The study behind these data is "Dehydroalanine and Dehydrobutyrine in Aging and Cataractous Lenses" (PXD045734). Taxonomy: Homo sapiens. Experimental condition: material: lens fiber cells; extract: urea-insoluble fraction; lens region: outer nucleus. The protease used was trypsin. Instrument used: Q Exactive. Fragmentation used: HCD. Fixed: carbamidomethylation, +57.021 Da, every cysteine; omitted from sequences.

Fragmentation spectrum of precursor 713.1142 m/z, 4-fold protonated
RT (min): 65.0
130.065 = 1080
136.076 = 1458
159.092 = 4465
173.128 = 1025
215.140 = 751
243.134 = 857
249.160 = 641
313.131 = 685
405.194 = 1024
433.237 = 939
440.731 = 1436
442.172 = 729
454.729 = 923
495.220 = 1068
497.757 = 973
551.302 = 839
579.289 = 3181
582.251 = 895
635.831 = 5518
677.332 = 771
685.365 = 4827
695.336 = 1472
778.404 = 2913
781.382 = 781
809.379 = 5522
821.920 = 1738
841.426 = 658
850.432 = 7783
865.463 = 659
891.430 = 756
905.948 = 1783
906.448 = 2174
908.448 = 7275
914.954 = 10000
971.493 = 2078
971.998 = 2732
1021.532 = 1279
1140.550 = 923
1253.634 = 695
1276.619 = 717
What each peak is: 908.45 is y8; 454.73 is y8++; 1021.53 is y9; 891.43 is y8-NH3; 159.09 is Imm-W
Candidate sequences:
#1 GILVN(+0.98)VPLCVDM(+15.99)SLNWLLN(+0.98)VFDSGR [15%]
#2 GILVNVPLCVDM(+15.99)SLN(+0.98)WLLN(+0.98)VFDSGR [10%]
Neutral mass: 2848.428 Da